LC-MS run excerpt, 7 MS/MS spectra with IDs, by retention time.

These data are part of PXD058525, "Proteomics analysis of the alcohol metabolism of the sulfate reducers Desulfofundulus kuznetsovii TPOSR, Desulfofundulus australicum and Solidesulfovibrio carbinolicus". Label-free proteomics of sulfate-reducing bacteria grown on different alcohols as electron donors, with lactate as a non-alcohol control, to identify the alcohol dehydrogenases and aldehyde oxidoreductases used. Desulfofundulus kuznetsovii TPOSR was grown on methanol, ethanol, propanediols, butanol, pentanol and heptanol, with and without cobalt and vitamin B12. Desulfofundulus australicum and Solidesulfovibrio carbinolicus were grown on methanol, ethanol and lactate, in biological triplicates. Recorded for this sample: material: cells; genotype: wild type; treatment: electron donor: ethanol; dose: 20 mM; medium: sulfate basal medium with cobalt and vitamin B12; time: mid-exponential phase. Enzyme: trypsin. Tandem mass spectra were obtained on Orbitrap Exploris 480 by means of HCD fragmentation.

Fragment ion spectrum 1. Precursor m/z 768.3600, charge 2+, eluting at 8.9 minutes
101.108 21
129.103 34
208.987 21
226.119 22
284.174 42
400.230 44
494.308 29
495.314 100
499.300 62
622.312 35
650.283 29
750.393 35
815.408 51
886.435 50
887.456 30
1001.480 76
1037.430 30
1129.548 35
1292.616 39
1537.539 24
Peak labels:
m/z 1001.480: y(10)
m/z 499.300: y(4)
m/z 815.408: y(8)
m/z 886.435: y(9)
m/z 400.230: y(3)
m/z 1292.616: y(12)
m/z 1129.548: y(11)
m/z 1037.430: b(10)
m/z 650.283: b(5)
m/z 226.119: b(2)-H2O
m/z 101.108: a(1)
Candidate peptides:
  KDYQDAGGSDVPQR, 90%
Chemical formula: C63H98N20O25 | Precursor error: +2.8 ppm

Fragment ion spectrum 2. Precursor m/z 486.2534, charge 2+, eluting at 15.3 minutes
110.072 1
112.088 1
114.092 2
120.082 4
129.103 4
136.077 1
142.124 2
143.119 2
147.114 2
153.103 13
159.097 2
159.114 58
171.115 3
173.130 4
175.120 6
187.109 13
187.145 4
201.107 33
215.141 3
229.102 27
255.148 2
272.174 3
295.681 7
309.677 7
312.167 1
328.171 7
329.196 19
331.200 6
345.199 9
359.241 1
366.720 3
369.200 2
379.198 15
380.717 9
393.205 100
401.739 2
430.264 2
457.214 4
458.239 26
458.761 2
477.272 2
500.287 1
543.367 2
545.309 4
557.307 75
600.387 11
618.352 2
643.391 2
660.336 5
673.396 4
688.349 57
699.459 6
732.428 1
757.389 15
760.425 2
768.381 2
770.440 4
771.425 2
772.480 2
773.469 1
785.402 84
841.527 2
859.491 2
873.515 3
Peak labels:
m/z 393.205: y(7)++
m/z 785.402: y(7)
m/z 557.307: y(5)
m/z 159.114: a(2)
m/z 688.349: y(6)
m/z 201.107: internal-PM-CO
m/z 229.102: internal-PM
m/z 458.239: y(4)
m/z 329.196: y(3)
m/z 187.109: b(2)
m/z 328.171: internal-VPM
m/z 175.120: y(1)
m/z 457.214: internal-PMVE
m/z 272.174: y(2)
m/z 768.381: y(7)-NH3
m/z 255.148: y(2)-NH3
m/z 112.088: R-NH3 immonium
m/z 312.167: y(3)-NH3
Candidate peptides:
  SVPMVEGPR, 90%
Chemical formula: C41H70N12O13S | Precursor error: +1.7 ppm
Apparently also in the isolation window: LNRPHAAVGLAAIR, 3+, precursor 486.96. Ions: y(3) 359.241, y(5) 543.367, y(6) 600.387, b(5) 618.352, y(7) 699.459, b(7) 760.425, y(9) 841.527, b(8) 859.491

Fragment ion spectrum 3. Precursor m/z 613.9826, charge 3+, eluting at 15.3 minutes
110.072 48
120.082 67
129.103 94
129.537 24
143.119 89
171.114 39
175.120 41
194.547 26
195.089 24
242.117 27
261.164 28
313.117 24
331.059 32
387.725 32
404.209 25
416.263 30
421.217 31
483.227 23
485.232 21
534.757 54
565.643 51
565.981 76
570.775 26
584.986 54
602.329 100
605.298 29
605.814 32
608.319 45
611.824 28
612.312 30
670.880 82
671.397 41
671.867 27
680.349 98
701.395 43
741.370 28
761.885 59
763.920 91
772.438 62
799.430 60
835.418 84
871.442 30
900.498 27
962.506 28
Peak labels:
m/z 602.329: y(6)
m/z 680.349: y(14)++
m/z 143.119: a(2)
m/z 835.418: y(16)++
m/z 120.082: F immonium
m/z 772.438: y(8)
m/z 761.885: y(15)++
m/z 534.757: b(10)++
m/z 110.072: H immonium
m/z 701.395: y(7)
m/z 175.120: y(1)
m/z 171.114: b(2)
m/z 416.263: y(4)
m/z 611.824: y(13)++
m/z 900.498: y(9)
m/z 195.089: internal-HG
Candidate peptides:
  AVFYHGGHAQAVGEGLAR, 99%
Chemical formula: C82H122N26O23 | Precursor error: +4.5 ppm

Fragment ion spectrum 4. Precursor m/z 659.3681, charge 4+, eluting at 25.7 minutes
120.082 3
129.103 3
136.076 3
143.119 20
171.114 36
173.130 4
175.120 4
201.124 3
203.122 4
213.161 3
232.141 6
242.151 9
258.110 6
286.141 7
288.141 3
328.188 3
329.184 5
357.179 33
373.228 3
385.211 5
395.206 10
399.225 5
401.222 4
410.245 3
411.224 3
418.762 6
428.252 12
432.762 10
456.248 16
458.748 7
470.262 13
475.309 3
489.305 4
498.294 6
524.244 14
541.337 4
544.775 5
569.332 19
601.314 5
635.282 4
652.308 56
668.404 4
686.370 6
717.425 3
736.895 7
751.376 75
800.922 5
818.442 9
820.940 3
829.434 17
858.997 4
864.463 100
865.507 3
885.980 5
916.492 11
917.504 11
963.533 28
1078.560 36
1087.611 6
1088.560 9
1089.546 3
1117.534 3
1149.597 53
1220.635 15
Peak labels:
m/z 829.434: y(17)++
m/z 916.492: y(8)
m/z 432.762: b(8)++
m/z 458.748: y(8)++
m/z 736.895: y(14)++
m/z 686.370: y(13)++
m/z 885.980: y(18)++
m/z 800.922: y(16)++
m/z 601.314: y(11)++
m/z 544.775: y(10)++
m/z 175.120: y(1)
m/z 489.305: b(9)++
m/z 401.222: y(7)-H2O++
m/z 717.425: b(15)++
m/z 120.082: F immonium
Candidate peptides:
  AGHKPLFLLGGATGLIGDPSGKDKER, 90%
Chemical formula: C117H192N34O35 | Precursor error: +5.4 ppm

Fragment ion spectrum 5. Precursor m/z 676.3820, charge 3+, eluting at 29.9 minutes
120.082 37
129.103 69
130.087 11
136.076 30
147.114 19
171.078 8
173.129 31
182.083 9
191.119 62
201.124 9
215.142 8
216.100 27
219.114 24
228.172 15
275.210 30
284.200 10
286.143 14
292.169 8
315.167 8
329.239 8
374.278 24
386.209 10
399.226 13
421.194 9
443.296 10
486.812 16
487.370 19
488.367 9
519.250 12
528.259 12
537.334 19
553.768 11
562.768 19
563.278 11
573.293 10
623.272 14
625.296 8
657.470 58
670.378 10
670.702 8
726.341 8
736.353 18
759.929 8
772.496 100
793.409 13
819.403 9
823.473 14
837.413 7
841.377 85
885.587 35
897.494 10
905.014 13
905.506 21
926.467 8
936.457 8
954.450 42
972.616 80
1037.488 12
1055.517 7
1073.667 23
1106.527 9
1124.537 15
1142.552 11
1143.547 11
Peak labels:
m/z 772.496: y(7)
m/z 841.377: b(7)
m/z 972.616: y(9)
m/z 129.103: y(1)-H2O
m/z 191.119: a(2)
m/z 657.470: y(6)
m/z 954.450: b(8)
m/z 120.082: F immonium
m/z 885.587: y(8)
m/z 173.129: internal-SL-CO
m/z 136.076: Y immonium
m/z 275.210: y(2)
m/z 219.114: b(2)
m/z 374.278: y(3)
m/z 1073.667: y(10)
m/z 537.334: y(10)++
m/z 487.370: y(4)
m/z 147.114: y(1)
m/z 562.768: b(10)-H2O++
m/z 486.812: y(9)++
m/z 1124.537: b(10)-H2O
m/z 228.172: internal-VK
m/z 286.143: internal-LDG
m/z 823.473: y(15)++
m/z 399.226: internal-LDGL
m/z 905.014: y(16)++
m/z 528.259: b(9)++
m/z 519.250: b(9)-H2O++
m/z 1037.488: b(9)-H2O
m/z 1143.547: b(10) isotope
m/z 130.087: y(1)-NH3
m/z 1142.552: b(10)
m/z 284.200: internal-GLI
m/z 443.296: y(8)++
m/z 670.378: precursor-H2O+++
m/z 201.124: internal-SL
m/z 421.194: b(7)++
m/z 292.169: internal-YK
m/z 936.457: b(8)-H2O
m/z 215.142: internal-LT
m/z 926.467: a(8)
m/z 625.296: b(5)
m/z 329.239: y(6)++
m/z 670.702: precursor-NH3+++
m/z 726.341: b(6)
m/z 1055.517: b(9)
Candidate peptides:
  AFYKDTDLTSLDGLIVKK, 90%
Chemical formula: C93H151N21O29 | Precursor error: +12.6 ppm

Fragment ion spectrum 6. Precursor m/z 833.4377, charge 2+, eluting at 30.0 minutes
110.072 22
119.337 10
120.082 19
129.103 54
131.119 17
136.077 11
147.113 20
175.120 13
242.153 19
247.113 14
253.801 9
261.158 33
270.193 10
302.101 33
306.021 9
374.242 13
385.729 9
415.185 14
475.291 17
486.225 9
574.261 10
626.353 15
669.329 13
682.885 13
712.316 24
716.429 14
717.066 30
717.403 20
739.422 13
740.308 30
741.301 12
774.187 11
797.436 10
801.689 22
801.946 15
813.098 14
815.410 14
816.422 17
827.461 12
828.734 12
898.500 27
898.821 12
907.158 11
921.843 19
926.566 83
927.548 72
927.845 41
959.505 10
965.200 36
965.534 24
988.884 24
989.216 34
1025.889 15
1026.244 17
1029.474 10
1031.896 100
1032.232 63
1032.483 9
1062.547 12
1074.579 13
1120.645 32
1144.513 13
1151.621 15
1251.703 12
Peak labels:
m/z 926.566: y(9)
m/z 129.103: y(1)-H2O
m/z 302.101: b(3)
m/z 261.158: y(3)
m/z 1120.645: y(11)
m/z 740.308: b(7)
m/z 712.316: a(7)
m/z 110.072: H immonium
m/z 147.113: y(1)
m/z 475.291: y(5)
m/z 626.353: y(12)++
m/z 415.185: b(4)
m/z 716.429: y(7)
m/z 682.885: y(13)++
m/z 374.242: y(4)
m/z 1251.703: y(12)
Candidate peptides:
  DADLMGHPIQLTLGGK, 99%
Chemical formula: C72H120N20O23S | Precursor error: +3.2 ppm

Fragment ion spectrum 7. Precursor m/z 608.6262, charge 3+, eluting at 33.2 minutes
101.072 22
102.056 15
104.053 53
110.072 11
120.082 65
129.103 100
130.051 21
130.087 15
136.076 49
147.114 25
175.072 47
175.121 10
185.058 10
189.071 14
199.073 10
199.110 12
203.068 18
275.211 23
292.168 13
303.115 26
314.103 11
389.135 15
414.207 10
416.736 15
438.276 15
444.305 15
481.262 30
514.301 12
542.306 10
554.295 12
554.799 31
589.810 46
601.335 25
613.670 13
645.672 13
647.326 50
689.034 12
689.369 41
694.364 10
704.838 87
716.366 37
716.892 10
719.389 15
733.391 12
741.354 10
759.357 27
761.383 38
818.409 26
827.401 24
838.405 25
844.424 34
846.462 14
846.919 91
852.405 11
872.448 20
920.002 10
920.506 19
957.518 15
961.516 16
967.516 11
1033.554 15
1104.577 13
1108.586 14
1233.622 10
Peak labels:
m/z 846.919: y(15)++
m/z 704.838: y(12)++
m/z 120.082: F immonium
m/z 104.053: M immonium
m/z 647.326: y(11)++
m/z 589.810: y(10)++
m/z 761.383: y(13)++
m/z 818.409: y(14)++
m/z 303.115: b(3)
m/z 838.405: y(15)-NH3++
m/z 444.305: y(3)
m/z 389.135: internal-DDAS
m/z 189.071: b(2)
m/z 554.295: y(9)++
m/z 542.306: y(4)-NH3
m/z 175.121: y(1)
Candidate peptides:
  MGNLDDASAGFWDRLR, 99%
Chemical formula: C78H118N24O25S | Precursor error: +8.1 ppm